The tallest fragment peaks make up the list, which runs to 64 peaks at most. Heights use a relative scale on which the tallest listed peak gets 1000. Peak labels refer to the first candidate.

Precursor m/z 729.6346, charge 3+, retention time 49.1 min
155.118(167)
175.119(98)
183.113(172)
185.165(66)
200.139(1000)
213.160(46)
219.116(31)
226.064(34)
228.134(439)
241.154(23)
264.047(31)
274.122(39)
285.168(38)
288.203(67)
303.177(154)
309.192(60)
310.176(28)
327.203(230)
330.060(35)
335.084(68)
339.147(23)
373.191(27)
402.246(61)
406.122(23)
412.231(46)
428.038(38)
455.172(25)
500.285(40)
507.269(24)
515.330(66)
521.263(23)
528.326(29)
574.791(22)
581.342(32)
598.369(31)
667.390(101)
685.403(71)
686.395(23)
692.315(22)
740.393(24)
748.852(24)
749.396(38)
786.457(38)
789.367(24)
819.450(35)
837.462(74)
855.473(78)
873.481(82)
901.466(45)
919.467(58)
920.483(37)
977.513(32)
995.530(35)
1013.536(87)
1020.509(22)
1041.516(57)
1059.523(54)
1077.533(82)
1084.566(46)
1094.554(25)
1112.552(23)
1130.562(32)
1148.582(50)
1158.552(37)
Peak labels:
a2: 200.139
b2: 228.134
b3: 327.203
y2: 303.177
y1: 175.119
y6-CH4SO: 685.403
int(IV-CO): 185.165
y4: 515.330
y3: 402.246
b3-H2O: 309.192
int(IV): 213.160
int(LC[Carbamidomethyl]): 274.122
y6: 749.396
y2-H2O: 285.168
y5-CH4SO: 598.369
b3-NH3: 310.176
int(VLC[Carbamidomethyl]): 373.191
Top hit: NIVLC[Carbamidomethyl]C[Carbamidomethyl]AAGMS[Phospho]T[Phospho]SM[Oxidation]LVQR
Confidence: likely, 70%
Not ruled out: NIVLC[Carbamidomethyl]C[Carbamidomethyl]AAGMS[Phospho]TS[Phospho]M[Oxidation]LVQR (unlikely, 10%); NIVLC[Carbamidomethyl]C[Carbamidomethyl]AAGM[Oxidation]S[Phospho]T[Phospho]SMLVQR (unlikely, 5%); other (unlikely, 15%)

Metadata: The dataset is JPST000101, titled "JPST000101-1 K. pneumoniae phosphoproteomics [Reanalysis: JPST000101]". The biological source of the sample is Klebsiella pneumoniae. Phosphoproteomics of bacteria using a phosphopeptide enrichment protocol designed to identify over 1000 phosphopeptides from a single bacterial sample, used to define serine/threonine phosphorylation motifs. Conditions of this sample: extract: phosphopeptide enrichment. The proteins had been digested by trypsin. Spectra were acquired on TripleTOF 5600.